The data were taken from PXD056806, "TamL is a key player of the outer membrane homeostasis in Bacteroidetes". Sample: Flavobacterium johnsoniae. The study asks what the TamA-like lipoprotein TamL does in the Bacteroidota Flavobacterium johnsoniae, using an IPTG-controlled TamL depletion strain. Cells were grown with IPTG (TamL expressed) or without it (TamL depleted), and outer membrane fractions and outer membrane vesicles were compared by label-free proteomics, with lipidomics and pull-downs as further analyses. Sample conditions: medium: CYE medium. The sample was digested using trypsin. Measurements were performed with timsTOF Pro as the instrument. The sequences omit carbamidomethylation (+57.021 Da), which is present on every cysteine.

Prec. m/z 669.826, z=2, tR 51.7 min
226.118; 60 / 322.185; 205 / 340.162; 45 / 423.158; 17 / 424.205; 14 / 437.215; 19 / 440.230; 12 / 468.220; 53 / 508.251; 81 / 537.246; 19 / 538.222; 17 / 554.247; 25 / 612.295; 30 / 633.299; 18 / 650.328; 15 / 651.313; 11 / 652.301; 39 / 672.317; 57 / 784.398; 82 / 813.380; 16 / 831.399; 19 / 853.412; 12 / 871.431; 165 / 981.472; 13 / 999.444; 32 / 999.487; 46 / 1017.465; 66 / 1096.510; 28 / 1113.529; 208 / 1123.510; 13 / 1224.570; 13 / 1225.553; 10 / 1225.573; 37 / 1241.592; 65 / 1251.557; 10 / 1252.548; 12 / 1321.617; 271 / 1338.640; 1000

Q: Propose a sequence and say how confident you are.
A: PQNQSLYADFR
How sure: 0.99

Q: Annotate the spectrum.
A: y2+ (322.185), y3+ (437.215), y4+ (508.251), y6+ (784.398), y7+ (871.431), y8+ (999.487), y9+ (1113.529), y10+ (1241.592), b2+ (226.118), b3+ (340.162), b4+ (468.220), b7+ (831.399), b9+ (1017.465), y7-H2O+ (853.412), y8-H2O+ (981.472), y9-NH3+ (1096.510), y10-NH3+ (1224.570), y10-H2O++ (612.295), b5-H2O+ (537.246), b5-NH3+ (538.222), b6-H2O+ (650.328), b6-NH3+ (651.313), b9-H2O+ (999.444), precursor+ (1338.640)